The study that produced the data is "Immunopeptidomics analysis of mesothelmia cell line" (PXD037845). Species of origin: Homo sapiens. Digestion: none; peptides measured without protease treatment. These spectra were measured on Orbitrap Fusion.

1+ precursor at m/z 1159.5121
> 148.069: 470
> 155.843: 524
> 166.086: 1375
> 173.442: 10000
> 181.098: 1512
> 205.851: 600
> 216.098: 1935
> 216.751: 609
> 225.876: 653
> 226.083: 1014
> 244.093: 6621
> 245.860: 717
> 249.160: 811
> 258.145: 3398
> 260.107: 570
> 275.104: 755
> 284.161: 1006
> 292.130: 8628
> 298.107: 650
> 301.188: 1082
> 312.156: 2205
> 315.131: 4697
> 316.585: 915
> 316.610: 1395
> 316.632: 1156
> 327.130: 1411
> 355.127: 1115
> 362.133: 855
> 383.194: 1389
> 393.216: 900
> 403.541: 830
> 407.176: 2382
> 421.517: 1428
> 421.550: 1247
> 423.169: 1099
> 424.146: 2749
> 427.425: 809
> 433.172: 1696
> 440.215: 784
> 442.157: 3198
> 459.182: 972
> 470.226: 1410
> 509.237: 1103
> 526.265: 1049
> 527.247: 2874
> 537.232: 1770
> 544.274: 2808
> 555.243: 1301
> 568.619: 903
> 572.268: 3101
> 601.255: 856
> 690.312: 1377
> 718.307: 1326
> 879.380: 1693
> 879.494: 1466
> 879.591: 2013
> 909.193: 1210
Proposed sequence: NEASGLYQMF, almost certain, 98%
PTMs: none
Molecular formula: C51H74N12O17S
Calculated mass: 1158.5016 Da
Intensity explained: 33%
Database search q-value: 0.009
From protein: FAD-dependent oxidoreductase domain-containing protein 2 (FOXRED2, Q8IWF2)
Position in protein: 441-450
Measured neutral mass: 1158.505 Da
Residues the ladder does not order: N1-E2, S4-G5, Y7-M9
Identified fragments: 166.086 = y1, 244.093 = b2, 315.131 = b3, 459.182 = b5, 572.268 = b6, 407.176 = y3-H2O, 442.157 = b5-NH3, 555.243 = b6-NH3, 718.307 = b7-NH3, 216.098 = a2, 544.274 = a6, 258.145 = internal SGL, 423.169 = internal YQM